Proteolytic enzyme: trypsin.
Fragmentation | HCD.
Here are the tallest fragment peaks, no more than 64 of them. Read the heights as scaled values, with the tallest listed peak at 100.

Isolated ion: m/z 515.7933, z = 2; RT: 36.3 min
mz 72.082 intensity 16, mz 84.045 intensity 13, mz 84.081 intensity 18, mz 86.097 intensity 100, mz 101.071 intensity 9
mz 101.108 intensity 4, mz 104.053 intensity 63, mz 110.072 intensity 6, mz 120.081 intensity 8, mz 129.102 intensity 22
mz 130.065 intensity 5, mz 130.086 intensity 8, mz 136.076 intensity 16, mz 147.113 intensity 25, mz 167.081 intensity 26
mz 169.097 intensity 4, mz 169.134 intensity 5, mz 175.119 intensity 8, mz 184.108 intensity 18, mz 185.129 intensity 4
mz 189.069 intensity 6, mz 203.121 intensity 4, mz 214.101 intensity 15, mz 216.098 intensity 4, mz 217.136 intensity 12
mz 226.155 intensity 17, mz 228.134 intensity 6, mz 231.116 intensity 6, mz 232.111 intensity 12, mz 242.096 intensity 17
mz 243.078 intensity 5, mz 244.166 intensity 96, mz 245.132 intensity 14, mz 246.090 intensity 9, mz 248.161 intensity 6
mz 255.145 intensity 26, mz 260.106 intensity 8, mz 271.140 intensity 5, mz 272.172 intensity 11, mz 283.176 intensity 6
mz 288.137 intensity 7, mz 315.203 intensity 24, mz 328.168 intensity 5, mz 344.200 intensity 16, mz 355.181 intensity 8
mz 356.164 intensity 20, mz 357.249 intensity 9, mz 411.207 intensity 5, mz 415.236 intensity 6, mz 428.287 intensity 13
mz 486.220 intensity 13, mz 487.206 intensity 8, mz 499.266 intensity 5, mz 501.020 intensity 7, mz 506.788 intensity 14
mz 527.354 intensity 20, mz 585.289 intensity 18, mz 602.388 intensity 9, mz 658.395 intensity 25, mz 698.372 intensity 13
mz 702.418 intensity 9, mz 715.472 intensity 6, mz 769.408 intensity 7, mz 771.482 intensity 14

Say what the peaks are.
ion	m/z
y1	147.11
y2	244.17
y3	315.20
y4	428.29
y5	527.35
y6	658.40
y7	771.48
b2	260.11
y1-H2O	129.10
y1-NH3	130.09
y2-H2O	226.16
b2-H2O	242.10
b2-NH3	243.08
b3-H2O	355.18
b3-NH3	356.16
b4-H2O	486.22
b4-NH3	487.21
b5-H2O	585.29
b6-H2O	698.37
b7-H2O	769.41
a1	101.07
a2	232.11
parent-H2O++	506.79
internal-AP	169.10
internal-LA	185.13
internal-MV-CO	203.12
internal-MI-CO	217.14
internal-MV	231.12
internal-MI	245.13
internal-IMV	344.20
internal-MVLA	415.24
Imm-V	72.08
Imm-Q-NH3	84.05
Imm-K-NH3	84.08
Imm-L/I	86.10
Imm-K	101.11
Imm-M	104.05

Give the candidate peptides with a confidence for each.
QMIMVLAPK (prob. 99%)

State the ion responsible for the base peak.
mz=86.097; ion=Imm-L/I; description=the immonium ion of leucine or isoleucine

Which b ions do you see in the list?
b2.

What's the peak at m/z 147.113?
The ion observed at m/z 147.113 is y1. It represents the last residue (K), charge 1+.

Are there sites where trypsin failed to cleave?
No missed sites.